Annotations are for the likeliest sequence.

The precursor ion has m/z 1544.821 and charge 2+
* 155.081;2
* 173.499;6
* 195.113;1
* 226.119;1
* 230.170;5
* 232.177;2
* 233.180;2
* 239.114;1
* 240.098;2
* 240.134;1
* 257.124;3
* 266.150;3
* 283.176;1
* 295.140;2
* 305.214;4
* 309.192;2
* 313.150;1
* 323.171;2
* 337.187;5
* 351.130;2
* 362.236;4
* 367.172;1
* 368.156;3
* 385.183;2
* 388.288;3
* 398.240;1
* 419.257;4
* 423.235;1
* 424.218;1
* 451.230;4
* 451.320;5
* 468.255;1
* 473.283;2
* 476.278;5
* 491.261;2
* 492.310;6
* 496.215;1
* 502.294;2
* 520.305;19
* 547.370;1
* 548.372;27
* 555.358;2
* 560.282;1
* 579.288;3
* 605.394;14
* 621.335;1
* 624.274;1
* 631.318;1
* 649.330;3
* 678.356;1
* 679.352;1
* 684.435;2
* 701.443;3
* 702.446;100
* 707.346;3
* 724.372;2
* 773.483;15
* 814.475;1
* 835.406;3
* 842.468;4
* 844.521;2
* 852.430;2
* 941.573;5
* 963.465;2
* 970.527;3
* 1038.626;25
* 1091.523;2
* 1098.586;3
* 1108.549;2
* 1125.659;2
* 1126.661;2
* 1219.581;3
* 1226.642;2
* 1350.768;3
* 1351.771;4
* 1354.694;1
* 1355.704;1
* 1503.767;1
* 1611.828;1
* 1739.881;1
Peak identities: 451.320 y1 +K[TMTpro]; 548.372 y2 +P; 605.394 y3 +G; 702.446 y4 +P; 773.483 y5 +A; 844.521 y6 +A; 941.573 y7 +P; 1038.626 y8 +P; 1125.659 y9 +S; 1350.768 y12 +PGA; 362.236 b1 +[TMTpro]-G; 419.257 b2 +G; 520.305 b3 +T; 842.468 b6 +PPQ; 970.527 b7 +Q; 1098.586 b8 +Q; 1226.642 b9 +Q; 1354.694 b10 +Q; 684.435 y4-18; 1355.704 y24-17(2+); 502.294 b3-18; 492.310 a3; 814.475 a6; 155.081 PG internal; 195.113 PP internal; 226.119 PQ internal; 240.134 PAA internal; 257.124 QQ internal; 266.150 PPA internal; 313.150 PGAS internal; 323.171 PPQ internal; 337.187 PPAA internal; 385.183 QQQ internal; 424.218 TPPQ internal; 451.230 PPQQ internal; 491.261 PPAAPG internal; 579.288 PPQQQ internal; 707.346 PPQQQQ internal; 305.214 whole tag; 1126.661 y9 iso1; 1351.771 y12 iso1
Peptide matches:
1. [TMTpro]-GGTPPQQQQQQQQPGASPPAAPGPK[TMTpro] (very strong)
Modifications: a TMTpro tag on the N-terminus and a TMTpro tag on K25 | Elemental formula: C121[13C]14H216N36[15N]4O42 | Theoretical neutral mass: 3087.6347 Da | Bond coverage: 18 of 24 | From protein: glutaminase (Gls, A0A0G2K1T0) | Location: 86-110

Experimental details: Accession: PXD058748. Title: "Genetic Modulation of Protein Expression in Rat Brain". Source species: Rattus norvegicus. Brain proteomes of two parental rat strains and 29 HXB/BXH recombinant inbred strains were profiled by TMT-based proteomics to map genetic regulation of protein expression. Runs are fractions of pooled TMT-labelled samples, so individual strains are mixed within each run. Conditions of this sample: material: whole brain. The protease here was trypsin. Spectra were recorded on Orbitrap Fusion using HCD fragmentation.